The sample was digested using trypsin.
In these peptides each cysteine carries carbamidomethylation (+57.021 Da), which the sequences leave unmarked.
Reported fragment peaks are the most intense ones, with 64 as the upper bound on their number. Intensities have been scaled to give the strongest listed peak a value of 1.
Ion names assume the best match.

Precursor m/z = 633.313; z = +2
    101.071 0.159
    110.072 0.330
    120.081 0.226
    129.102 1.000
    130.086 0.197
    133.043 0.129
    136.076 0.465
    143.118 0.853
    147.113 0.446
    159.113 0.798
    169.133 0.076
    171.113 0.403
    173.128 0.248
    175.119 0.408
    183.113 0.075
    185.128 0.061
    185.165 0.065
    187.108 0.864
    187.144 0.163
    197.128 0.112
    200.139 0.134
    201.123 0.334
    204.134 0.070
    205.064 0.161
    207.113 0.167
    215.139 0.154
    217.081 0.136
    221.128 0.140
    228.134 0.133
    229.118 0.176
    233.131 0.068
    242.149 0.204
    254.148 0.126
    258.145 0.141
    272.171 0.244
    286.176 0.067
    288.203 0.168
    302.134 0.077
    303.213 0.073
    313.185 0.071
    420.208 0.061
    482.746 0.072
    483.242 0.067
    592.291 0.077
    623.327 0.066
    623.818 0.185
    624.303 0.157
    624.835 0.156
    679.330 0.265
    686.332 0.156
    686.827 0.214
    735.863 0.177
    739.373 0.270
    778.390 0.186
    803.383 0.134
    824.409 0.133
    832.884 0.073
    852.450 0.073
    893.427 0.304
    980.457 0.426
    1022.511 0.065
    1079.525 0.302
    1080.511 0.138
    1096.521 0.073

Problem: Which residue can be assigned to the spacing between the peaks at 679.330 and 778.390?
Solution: A difference of 99.060 is observed; it matches valine (V), residue mass 99.068.

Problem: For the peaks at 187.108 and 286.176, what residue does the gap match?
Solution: The observed gap, 99.068, agrees with the residue mass of valine (V), 99.068.

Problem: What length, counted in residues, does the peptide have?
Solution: The peptide is 13 residues long.

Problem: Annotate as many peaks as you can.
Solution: 147.113 [y1 +K]; 204.134 [y2 +G]; 420.208 [y4 +SE]; 592.291 [y6 +TA]; 679.330 [y7 +S]; 778.390 [y8 +V]; 893.427 [y9 +D]; 980.457 [y10 +S]; 1079.525 [y11 +V]; 187.108 [b2 +SV]; 286.176 [b3 +V]; 129.102 [y1-18]; 130.086 [y1-17]; 159.113 [a2]; 624.303 [parent-18^2+]; 302.134 [VSD internal]

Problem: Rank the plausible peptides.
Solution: SVVSDVSTASEGK (very high)

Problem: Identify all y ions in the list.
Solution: y1, y2, y4, y6, y7, y8, y9, y10 and y11.

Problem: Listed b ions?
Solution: b2 and b3.